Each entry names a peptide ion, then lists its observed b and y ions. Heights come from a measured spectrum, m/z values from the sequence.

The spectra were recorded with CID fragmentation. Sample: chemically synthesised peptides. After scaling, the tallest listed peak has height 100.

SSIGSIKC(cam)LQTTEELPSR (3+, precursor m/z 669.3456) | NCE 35
359.204 [100] = y3
416.214 [8] = y7(2+)
466.738 [19] = y8(2+)
472.288 [46] = y4
473.755 [15] = b9(2+)
530.767 [15] = y9(2+)
537.784 [31] = b10(2+)
545.293 [8] = b6
587.309 [4] = y10(2+)
588.308 [31] = b11(2+)
601.330 [88] = y5
638.832 [31] = b12(2+)
703.353 [50] = b13(2+)
730.373 [73] = y6
731.372 [54] = y12(2+)
767.875 [88] = b14(2+)
787.914 [15] = y13(2+)
824.417 [100] = b15(2+)
831.421 [65] = y7
833.419 [12] = b8
859.941 [77] = y15(2+)
916.459 [19] = b17(2+)
932.468 [50] = y8
946.503 [15] = b9
1060.527 [4] = y9
1074.561 [19] = b10
1175.609 [8] = b11

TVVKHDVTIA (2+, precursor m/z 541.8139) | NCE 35
201.123 [7] = b2
203.139 [5] = y2
300.192 [2] = b3
304.187 [3] = y3
328.174 [1] = y6(2+)
340.690 [2] = b6(2+)
390.224 [3] = b7(2+)
403.255 [1] = y4
428.287 [3] = b4
440.748 [23] = b8(2+)
441.756 [18] = y8(2+)
491.290 [4] = y9(2+)
497.290 [100] = b9(2+)
518.282 [2] = y5
655.341 [3] = y6
680.373 [7] = b6
779.441 [18] = b7
783.436 [5] = y7
880.489 [16] = b8
882.504 [11] = y8

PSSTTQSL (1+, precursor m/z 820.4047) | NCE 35
272.124 [2] = b3
347.193 [6] = y3
373.172 [9] = b4
448.240 [9] = y4
474.219 [17] = b5
549.288 [31] = y5
602.278 [100] = b6
636.320 [23] = y6
689.310 [41] = b7
723.352 [4] = y7

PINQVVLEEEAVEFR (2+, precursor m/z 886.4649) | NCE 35
322.187 [15] = y2
325.187 [10] = b3
451.230 [26] = y3
453.246 [17] = b4
504.735 [1] = y8(2+)
550.298 [17] = y4
552.314 [26] = b5
621.336 [18] = y5
651.382 [25] = b6
660.346 [2] = y11(2+)
750.378 [17] = y6
764.466 [18] = b7
781.396 [6] = y13(2+)
837.938 [3] = y14(2+)
879.421 [20] = y7
893.509 [4] = b8
1008.463 [53] = y8
1022.552 [9] = b9
1121.547 [71] = y9
1151.594 [9] = b10
1220.616 [100] = y10
1222.631 [17] = b11
1319.684 [19] = y11
1321.700 [22] = b12
1447.743 [6] = y12
1450.742 [8] = b13
1561.786 [13] = y13
1597.811 [4] = b14

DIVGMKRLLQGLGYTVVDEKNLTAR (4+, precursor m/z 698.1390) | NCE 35
229.118 [7] = b2
246.156 [1] = y2
328.187 [2] = b3
342.876 [2] = b9(3+)
347.204 [10] = y3
351.716 [6] = y6(2+)
385.208 [4] = b4
400.726 [1] = b7(2+)
416.238 [20] = y7(2+)
442.264 [2] = b12(3+)
457.268 [2] = b8(2+)
460.288 [13] = y4
461.271 [4] = b13(3+)
470.253 [1] = y12(3+)
473.751 [11] = y8(2+)
516.249 [2] = b5
523.285 [11] = y9(2+)
549.308 [5] = b15(3+)
572.820 [5] = y10(2+)
574.331 [56] = y5
577.839 [4] = b10(2+)
582.331 [2] = b16(3+)
606.350 [2] = b11(2+)
615.354 [2] = b17(3+)
623.344 [5] = y11(2+)
626.342 [1] = y17(3+)
644.344 [2] = b6
653.696 [4] = b18(3+)
662.892 [5] = b12(2+)
664.037 [2] = y18(3+)
702.426 [6] = y6
704.875 [2] = y12(2+)
716.071 [7] = y19(3+)
733.386 [24] = y13(2+)
739.408 [1] = b20(3+)
758.769 [20] = y20(3+)
772.935 [6] = b14(2+)
777.423 [4] = b21(3+)
789.928 [5] = y14(2+)
800.445 [5] = b7
802.449 [20] = y21(3+)
815.117 [22] = b22(3+)
818.439 [17] = y15(2+)
821.456 [100] = y22(3+)
823.458 [18] = b15(2+)
831.468 [12] = y7
848.800 [12] = b23(3+)
854.479 [26] = y23(3+)
872.993 [24] = b16(2+)
882.468 [4] = y16(2+)
913.529 [5] = b8
922.527 [10] = b17(2+)
939.010 [4] = y17(2+)
946.495 [29] = y8
980.040 [60] = b18(2+)
995.552 [2] = y18(2+)
1026.613 [4] = b9
1044.562 [12] = b19(2+)
1045.564 [23] = y9
1108.609 [2] = b20(2+)
1144.632 [4] = y10
1154.671 [4] = b10
1245.680 [1] = y11
1324.777 [2] = b12

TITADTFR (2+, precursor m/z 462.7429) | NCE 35
215.139 [23] = b2
316.187 [3] = b3
355.677 [3] = y6(2+)
423.235 [1] = y3
538.262 [4] = y4
609.299 [8] = y5
710.347 [100] = y6

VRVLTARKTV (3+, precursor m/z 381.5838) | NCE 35
219.134 [1] = y2
285.192 [1] = b5(2+)
338.211 [1] = y6(2+)
355.245 [4] = b3
398.761 [2] = b7(2+)
444.287 [2] = y8(2+)
462.809 [40] = b8(2+)
468.329 [2] = b4
513.333 [6] = b9(2+)
522.338 [100] = y9(2+)
574.367 [1] = y5
675.415 [1] = y6

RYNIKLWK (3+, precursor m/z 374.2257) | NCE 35
147.113 [21] = y1
217.611 [5] = b3(2+)
223.642 [5] = y3(2+)
274.153 [5] = b4(2+)
287.689 [8] = y4(2+)
320.172 [10] = b2
333.192 [25] = y2
338.200 [6] = b5(2+)
344.231 [21] = y5(2+)
394.742 [29] = b6(2+)
434.215 [71] = b3
446.276 [100] = y3
482.784 [2] = y7(2+)
487.782 [59] = b7(2+)
547.299 [79] = b4
574.371 [29] = y4
675.394 [24] = b5
788.478 [8] = b6

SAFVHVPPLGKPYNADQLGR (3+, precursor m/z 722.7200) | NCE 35
237.145 [1] = y4(2+)
306.145 [2] = b3
473.283 [4] = y4
517.257 [5] = y9(2+)
542.272 [8] = b5
588.310 [5] = y5
609.815 [1] = y11(2+)
641.341 [29] = b6
659.347 [1] = y6
714.883 [2] = y13(2+)
763.410 [100] = y14(2+)
773.390 [2] = y7
812.944 [16] = y15(2+)
847.438 [3] = b16(2+)
881.473 [15] = y16(2+)
931.008 [3] = y17(2+)
936.453 [1] = y8
948.530 [3] = b9
1005.552 [4] = b10
1033.506 [17] = y9
1133.647 [2] = b11